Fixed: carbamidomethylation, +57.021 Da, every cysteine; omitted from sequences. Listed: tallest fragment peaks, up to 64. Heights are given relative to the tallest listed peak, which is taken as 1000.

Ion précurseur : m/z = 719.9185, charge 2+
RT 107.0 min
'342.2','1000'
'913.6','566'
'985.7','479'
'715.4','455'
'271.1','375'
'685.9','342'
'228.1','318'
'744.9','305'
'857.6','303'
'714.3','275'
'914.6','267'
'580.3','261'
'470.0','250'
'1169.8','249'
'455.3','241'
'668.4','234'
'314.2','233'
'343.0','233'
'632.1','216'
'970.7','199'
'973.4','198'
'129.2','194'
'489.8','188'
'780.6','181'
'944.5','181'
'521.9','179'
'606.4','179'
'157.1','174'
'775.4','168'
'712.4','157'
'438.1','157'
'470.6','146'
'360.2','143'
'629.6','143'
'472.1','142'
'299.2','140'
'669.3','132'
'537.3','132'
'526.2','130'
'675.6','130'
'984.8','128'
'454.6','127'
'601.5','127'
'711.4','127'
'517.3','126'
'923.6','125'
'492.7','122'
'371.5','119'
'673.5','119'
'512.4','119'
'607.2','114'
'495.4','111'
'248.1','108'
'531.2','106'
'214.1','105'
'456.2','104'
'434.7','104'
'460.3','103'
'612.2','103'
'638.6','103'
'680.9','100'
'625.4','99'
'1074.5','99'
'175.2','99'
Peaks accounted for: {"248.1": "y2", "913.6": "y9", "157.1": "b1", "271.1": "b2", "342.2": "b3", "455.3": "b4", "526.2": "b5", "360.2": "y3-NH3", "438.1": "b4-NH3", "606.4": "b6-NH3", "314.2": "a3", "129.2": "a1 or y1-H2O", "914.6": "y9 iso1"}
Ranking:
  (carb)-LNALAPAILAAETK (strong)
Mods: carbamylation on the N-terminus
Calculated mass: 1437.8191 Da
Matched intensity: 30%
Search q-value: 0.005
Protein: dTDP-4-dehydrorhamnose reductase (rfbD, A0AAX3WPJ2)
Taxon: Methylorubrum extorquens
Order taken from the database: P6-E12, T13-K14

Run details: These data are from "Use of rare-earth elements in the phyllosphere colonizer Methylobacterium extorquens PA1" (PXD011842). Taxon: Methylorubrum extorquens PA1. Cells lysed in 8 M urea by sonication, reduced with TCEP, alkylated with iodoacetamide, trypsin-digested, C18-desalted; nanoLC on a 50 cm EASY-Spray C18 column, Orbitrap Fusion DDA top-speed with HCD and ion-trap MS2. Experimental condition: strain: PA1; material: bacterial cells. The proteins underwent trypsin digestion. The fragmentation method was HCD, and the measurements were made on Orbitrap Fusion. Fragment tolerance: 0.5 m/z.